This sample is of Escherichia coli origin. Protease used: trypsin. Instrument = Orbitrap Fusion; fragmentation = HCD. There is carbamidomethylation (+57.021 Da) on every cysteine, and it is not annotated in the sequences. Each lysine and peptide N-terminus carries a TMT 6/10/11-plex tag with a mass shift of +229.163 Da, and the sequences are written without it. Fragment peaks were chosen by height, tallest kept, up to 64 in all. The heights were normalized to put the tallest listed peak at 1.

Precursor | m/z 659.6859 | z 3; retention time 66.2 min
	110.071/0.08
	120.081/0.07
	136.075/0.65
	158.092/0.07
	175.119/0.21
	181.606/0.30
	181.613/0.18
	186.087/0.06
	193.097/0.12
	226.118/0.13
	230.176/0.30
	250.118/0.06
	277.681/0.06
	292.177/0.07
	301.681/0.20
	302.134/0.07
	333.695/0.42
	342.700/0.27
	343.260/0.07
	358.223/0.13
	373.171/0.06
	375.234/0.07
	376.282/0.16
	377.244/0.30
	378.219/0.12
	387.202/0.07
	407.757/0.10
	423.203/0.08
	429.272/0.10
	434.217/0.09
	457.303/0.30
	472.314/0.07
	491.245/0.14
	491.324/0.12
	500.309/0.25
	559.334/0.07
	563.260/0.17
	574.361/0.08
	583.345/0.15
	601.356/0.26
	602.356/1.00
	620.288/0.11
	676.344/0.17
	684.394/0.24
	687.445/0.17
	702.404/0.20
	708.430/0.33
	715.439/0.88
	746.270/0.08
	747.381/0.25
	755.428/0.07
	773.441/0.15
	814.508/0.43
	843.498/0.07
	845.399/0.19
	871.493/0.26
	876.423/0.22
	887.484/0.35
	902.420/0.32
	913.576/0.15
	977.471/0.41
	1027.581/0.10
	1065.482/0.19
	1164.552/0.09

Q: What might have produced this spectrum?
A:
  AAGATTANITQ(deam)AIEQMR - 99%

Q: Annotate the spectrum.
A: 175.119 y1, 434.217 y3, 563.260 y4, 676.344 y5, 747.381 y6, 876.423 y7, 977.471 y8, 601.356 b5, 702.404 b6, 773.441 b7, 887.484 b8, 158.092 y1-NH3, 583.345 b5-H2O, 684.394 b6-H2O, 755.428 b7-H2O, 302.134 int TQ(deam)A

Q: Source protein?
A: Chaperone protein ClpB (clpB, P63285), residues 128 to 144.

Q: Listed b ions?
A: b5, b6, b7 and b8.

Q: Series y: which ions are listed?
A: y1, y3, y4, y5, y6, y7 and y8.